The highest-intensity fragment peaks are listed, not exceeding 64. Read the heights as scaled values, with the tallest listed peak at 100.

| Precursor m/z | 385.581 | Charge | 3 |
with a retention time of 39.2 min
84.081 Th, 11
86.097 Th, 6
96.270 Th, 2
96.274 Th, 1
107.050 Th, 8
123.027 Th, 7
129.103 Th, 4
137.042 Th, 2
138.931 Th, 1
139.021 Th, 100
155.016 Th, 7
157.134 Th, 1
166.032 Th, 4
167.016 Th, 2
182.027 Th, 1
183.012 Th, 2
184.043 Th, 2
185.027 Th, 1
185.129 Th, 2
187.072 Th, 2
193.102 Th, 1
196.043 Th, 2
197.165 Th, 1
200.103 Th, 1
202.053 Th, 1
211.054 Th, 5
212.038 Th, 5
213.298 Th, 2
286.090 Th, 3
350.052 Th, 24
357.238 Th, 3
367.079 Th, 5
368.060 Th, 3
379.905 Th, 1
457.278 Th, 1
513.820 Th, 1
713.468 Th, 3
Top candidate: KLAEPLRKSL - 90%
Modified residues: none
Intensity explained: 11%
Backbone bonds with an ion: 3 of 9
Taxon: Homo sapiens
Observed mass: 1153.721 Da
Interpreted peaks:
K-NH3 immonium: 84.081
L/I immonium: 86.097
y6²⁺: 357.238
precursor-NH3³⁺: 379.905
y8²⁺: 457.278
y9²⁺: 513.820
y6: 713.468

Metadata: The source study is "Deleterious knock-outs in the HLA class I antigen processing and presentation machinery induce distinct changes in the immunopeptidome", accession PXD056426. Derived from Homo sapiens. Sample details: strain: HAP1; material: cultured cells; extract: HLA class I immunopeptides (W6/32 immunoprecipitation). The peptides were measured without protease digestion. Instrument and fragmentation method: Q Exactive HF, HCD.